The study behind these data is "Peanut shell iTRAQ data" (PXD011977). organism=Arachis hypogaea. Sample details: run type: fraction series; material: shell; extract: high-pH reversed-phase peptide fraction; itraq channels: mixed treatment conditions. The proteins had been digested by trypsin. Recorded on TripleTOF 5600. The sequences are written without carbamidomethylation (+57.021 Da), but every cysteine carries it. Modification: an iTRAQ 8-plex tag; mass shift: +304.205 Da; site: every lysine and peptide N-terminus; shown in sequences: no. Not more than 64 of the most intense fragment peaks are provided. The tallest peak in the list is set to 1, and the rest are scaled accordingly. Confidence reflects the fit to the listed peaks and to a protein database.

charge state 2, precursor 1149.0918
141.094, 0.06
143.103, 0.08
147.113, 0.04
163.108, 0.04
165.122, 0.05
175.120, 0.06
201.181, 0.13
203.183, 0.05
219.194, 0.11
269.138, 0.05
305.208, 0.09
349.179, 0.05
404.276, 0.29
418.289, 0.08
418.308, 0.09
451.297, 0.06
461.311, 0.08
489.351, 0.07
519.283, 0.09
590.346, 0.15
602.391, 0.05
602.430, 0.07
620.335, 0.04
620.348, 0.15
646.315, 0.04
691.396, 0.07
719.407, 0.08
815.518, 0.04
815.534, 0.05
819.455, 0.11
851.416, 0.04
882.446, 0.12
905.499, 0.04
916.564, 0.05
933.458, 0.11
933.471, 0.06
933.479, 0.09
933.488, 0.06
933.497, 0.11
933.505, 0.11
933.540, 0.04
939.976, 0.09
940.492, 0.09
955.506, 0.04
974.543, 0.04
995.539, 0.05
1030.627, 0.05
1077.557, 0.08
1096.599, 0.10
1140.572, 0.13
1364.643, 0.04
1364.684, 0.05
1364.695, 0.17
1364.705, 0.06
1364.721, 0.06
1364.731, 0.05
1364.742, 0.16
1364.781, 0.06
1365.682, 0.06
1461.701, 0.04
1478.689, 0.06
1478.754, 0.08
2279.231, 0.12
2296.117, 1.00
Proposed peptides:
1) VGETQNPGNTLYVTGLSSR (99%)
Explained intensity: 27%
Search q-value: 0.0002
Protein match: RRM domain-containing protein (Ahy_Scaffold1g107168, A0A444WUP1)
Location: 64-82
Observed mass: 2296.169 Da
Assignments:
175.120 → y1
349.179 → y3
519.283 → y5
620.335 → y6
719.407 → y7
995.539 → y9
1096.599 → y10
1364.721 → y13
1478.754 → y14
404.276 → b1
461.311 → b2
590.346 → b3
691.396 → b4
819.455 → b5
933.497 → b6
905.499 → a6
1140.572 → parent-NH3^2